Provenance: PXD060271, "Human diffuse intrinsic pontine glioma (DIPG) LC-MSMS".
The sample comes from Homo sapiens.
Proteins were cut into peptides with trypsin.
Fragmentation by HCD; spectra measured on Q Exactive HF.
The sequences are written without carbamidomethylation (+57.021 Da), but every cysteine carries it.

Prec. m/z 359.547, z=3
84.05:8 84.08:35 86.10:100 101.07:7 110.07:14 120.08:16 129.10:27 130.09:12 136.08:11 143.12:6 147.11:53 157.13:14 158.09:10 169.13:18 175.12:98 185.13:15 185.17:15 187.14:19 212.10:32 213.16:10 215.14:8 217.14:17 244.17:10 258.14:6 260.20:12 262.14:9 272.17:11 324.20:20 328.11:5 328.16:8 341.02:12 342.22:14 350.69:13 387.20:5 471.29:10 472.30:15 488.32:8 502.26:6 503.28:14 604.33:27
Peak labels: y(1)+ at 147.11 | y(1)-H2O+ at 129.10 | y(1)-NH3+ at 130.09 | y(2)-NH3+ at 258.14 | y(4)-H2O+ at 471.29 | imm. Q-NH3 at 84.05 | imm. K-NH3 at 84.08 | imm. L/I at 86.10 | imm. Q at 101.07 | imm. H at 110.07
Proposed peptide: HLSHLLTQK
Match probability: 60%
Observed mass: 1075.619 Da